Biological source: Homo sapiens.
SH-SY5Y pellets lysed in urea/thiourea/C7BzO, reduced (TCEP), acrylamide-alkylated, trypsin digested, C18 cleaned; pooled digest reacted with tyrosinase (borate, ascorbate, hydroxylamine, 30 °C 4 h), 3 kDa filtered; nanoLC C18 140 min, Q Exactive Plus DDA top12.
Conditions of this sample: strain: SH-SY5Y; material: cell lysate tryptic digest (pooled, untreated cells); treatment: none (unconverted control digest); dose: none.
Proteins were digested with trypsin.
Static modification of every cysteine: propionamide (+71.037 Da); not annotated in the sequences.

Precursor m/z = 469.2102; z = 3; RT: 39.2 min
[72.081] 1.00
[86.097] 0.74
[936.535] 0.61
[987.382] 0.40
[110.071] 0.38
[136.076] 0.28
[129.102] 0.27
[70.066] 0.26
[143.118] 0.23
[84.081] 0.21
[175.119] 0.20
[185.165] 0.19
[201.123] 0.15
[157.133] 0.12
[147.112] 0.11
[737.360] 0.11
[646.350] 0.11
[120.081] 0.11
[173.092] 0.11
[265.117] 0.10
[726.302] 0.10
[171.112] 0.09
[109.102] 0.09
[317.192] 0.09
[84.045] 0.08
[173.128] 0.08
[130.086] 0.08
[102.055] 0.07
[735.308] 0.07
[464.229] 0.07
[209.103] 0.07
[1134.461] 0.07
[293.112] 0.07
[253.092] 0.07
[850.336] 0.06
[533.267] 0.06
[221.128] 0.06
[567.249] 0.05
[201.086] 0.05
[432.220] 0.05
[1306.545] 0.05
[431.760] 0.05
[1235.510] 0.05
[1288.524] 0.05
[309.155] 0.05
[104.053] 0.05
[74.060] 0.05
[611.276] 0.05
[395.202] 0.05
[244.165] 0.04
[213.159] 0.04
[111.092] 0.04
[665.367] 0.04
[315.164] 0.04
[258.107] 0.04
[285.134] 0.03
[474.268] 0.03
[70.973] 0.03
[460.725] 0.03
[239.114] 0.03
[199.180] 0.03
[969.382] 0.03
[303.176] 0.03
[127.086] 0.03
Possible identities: {"VATFHDCEDAAR": 0.99}
Mods: only the fixed ones; Elemental formula: C58H88N18O21S; Calculated mass: 1404.6092 Da; Matched intensity: 35%; Bond coverage: 8 of 11; Protein: Dolichol-phosphate mannosyltransferase subunit 3 (DPM3, Q9P2X0); Taxon: Homo sapiens; Residues whose order the peaks leave open: F4-H5, C7-E8
Explained peaks: 175.119 is y1 +R, 317.192 is y3 +AA, 432.220 is y4 +D, 735.308 is y6 +CE, 850.336 is y7 +D, 1134.461 is y9 +FH, 1235.510 is y10 +T, 1306.545 is y11 +A, 171.112 is b2 +VA, 969.382 is y8-18, 1288.524 is y11-18, 143.118 is a2, 244.165 is a3, 258.107 is int(DAA), 72.081 is V immonium, 74.060 is T immonium, 84.045 is E-18 immonium, 102.055 is E immonium, 110.071 is H immonium, 120.081 is F immonium